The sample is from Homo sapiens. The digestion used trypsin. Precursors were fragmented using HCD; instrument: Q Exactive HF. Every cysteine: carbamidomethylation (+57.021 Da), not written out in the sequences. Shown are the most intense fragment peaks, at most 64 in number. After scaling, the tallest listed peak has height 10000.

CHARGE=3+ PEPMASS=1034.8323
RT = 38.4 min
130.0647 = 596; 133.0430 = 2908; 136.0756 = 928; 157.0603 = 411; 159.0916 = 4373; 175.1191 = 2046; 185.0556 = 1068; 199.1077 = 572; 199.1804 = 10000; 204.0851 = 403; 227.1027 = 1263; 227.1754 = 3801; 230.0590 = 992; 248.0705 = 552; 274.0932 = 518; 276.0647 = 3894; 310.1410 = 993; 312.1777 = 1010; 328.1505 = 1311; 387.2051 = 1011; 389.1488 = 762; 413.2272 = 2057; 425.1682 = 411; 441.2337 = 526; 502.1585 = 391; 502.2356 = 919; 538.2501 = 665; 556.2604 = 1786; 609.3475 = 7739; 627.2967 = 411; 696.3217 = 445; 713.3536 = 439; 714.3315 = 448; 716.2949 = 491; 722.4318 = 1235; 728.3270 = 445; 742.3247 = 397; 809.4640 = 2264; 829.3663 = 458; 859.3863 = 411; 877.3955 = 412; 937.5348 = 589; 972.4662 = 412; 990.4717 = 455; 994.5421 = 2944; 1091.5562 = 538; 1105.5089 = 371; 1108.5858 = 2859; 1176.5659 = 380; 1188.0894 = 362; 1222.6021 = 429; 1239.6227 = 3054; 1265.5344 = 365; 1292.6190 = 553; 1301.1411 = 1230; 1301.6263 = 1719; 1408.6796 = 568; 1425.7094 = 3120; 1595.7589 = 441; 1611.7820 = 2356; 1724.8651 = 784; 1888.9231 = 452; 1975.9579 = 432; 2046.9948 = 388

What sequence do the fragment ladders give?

The precursor sits at m/z 1034.8323 with charge 3+, so the neutral mass is 3101.475 Da.

Starting from water plus a proton (19.018), the y series reads from the C-terminus:
y1 175.1191: +156.1013 = R
y2 312.1777: +137.0586 = H
y3 413.2272: +101.0495 = T
y5 609.3475: +196.1203 = a gap that could be P + V
y6 722.4318: +113.0843 = L/I
y7 809.4640: +87.0322 = S
y8 937.5348: +128.0708 = Q
y9 994.5421: +57.0073 = G
y10 1108.5858: +114.0437 = N
y11 1239.6227: +131.0369 = M
y12 1425.7094: +186.0867 = W
y13 1611.7820: +186.0726 = W
y14 1724.8651: +113.0831 = L/I
From the last y ion to the intact peptide (MH+): 1377.62 = a stretch of undetermined residues

Starting from a proton (1.007), the b series reads from the N-terminus:
b2 227.1754: +226.1681 = possibly L/I + L/I
b3 387.2051: +160.0297 = C(+57.02)
b4 502.2356: +115.0305 = D
b6 728.3270: +226.0914 = a gap that could be E + P
b7 829.3663: +101.0393 = T

Given the precursor mass, the b ion at 829.3663 and the y ion at 1724.8651 break bonds that are 549.26 apart: a stretch of undetermined residues

What the steps support is [gap 226.1681]CD[gap 226.0914]T[gap 549.26]LWWMNGQSL[gap 196.1203]THR; they leave the rest open. Each L may be isoleucine.

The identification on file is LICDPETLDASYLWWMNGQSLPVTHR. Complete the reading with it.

226.1681 = LI (calculated 226.168)
226.0914 = PE (calculated 226.095)
549.26 = LDASY (calculated 549.243)
196.1203 = PV (calculated 196.121)
Whole peptide: calculated 3101.474 Da, measured 3101.475.

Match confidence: high
Fragment annotation:
199.1804 → a2
609.3475 → y5
159.0916 → immonium W
276.0647 → int. CD
227.1754 → b2
1425.7094 → y12
1239.6227 → y11
994.5421 → y9
133.0430 → immonium C(cam)
1108.5858 → y10
1611.7820 → y13
809.4640 → y7
413.2272 → y3
175.1191 → y1
556.2604 → int. PETLD
328.1505 → int. PET
227.1027 → int. PE
722.4318 → y6
1301.1411 → y22^2
387.2051 → b3
312.1777 → y2
310.1410 → int. PET-H2O
136.0756 → immonium Y
502.2356 → b4
1724.8651 → y14
389.1488 → int. ICD
937.5348 → y8
199.1077 → int. PE-CO
1408.6796 → y12-NH3
1292.6190 → y22-NH3^2
248.0705 → int. CD-CO
1091.5562 → y10-NH3
441.2337 → int. PETL
829.3663 → b7
728.3270 → b6
713.3536 → y12^2
1222.6021 → y11-NH3
627.2967 → int. PETLDA
502.1585 → int. CDPE
1188.0894 → y20^2